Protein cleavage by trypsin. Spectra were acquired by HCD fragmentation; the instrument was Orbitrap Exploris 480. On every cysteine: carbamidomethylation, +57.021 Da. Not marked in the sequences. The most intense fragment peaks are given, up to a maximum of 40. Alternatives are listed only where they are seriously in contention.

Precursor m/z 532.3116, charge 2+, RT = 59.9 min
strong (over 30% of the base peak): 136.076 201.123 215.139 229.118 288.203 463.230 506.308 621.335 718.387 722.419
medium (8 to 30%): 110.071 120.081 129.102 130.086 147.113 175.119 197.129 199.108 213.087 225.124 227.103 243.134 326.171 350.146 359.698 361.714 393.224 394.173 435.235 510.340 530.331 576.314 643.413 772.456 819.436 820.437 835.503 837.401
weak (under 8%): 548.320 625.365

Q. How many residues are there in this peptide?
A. 9 amino acid residues.

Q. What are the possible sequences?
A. {"DLLPDHILK": "near certain"}

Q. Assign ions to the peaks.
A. y1 at 147.113 | y4 at 510.340 | y5 at 625.365 | y6 at 722.419 | y6++ at 361.714 | y7 at 835.503 | b2 at 229.118 | y1-H2O at 129.102 | y1-NH3 at 130.086 | a2 at 201.123 | internal LPD at 326.171 | internal PDH at 350.146 | internal LPDH at 463.230 | internal PDHIL at 576.314 | imm H at 110.071
Likely co-fragmented peptide: ELTPDLAFR [z=2] - y1 at 175.119 | b2 at 243.134 | y3 at 393.224 | y4 at 506.308 | y5 at 621.335 | y6 at 718.387 | y7 at 819.436